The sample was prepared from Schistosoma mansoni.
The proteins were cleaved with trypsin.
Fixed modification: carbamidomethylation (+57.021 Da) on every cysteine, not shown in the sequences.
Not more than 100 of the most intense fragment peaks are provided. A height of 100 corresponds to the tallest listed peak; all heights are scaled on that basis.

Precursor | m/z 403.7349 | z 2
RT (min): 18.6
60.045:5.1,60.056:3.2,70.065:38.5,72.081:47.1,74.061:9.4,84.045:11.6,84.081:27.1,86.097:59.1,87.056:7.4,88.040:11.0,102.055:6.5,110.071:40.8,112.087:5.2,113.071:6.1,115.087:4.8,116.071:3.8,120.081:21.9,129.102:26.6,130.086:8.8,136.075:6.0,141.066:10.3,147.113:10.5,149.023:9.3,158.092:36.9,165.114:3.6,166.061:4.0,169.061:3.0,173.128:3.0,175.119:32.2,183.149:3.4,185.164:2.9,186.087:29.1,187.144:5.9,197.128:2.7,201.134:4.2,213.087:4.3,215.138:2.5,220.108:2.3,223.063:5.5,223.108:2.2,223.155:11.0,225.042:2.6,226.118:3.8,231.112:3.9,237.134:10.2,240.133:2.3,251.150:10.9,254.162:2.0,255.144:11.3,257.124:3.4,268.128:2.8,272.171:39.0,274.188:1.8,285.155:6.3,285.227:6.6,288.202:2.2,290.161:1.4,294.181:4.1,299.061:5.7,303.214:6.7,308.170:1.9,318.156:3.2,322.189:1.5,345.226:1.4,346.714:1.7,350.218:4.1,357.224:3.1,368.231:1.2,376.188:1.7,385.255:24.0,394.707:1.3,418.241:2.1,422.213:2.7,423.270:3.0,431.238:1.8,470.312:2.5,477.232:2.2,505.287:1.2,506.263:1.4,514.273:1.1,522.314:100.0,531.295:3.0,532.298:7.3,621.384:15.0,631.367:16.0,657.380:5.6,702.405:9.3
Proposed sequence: NAVHIPR
Match confidence: 99%
Calculated monoisotopic mass: 805.4559 Da
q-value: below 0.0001
Neutral mass: 805.455 Da
Stretches of unproven order: none
Annotation: 70.065 imm P | 72.081 imm V | 86.097 imm L/I | 87.056 a1 | 110.071 imm H | 112.087 imm R-NH3 | 158.092 a2 | 169.061 b2-NH3 | 175.119 y1 | 186.087 b2 | 223.155 internal-HI-CO | 237.134 internal-VH | 251.150 internal-HI | 254.162 y2-H2O | 255.144 y2-NH3 | 268.128 b3-NH3 | 272.171 y2 | 285.155 b3 | 308.170 internal-AVH | 346.714 y6^2 | 350.218 internal-VHI | 368.231 y3-NH3 | 385.255 y3 | 422.213 b4 | 505.287 y4-NH3 | 522.314 y4 | 621.384 y5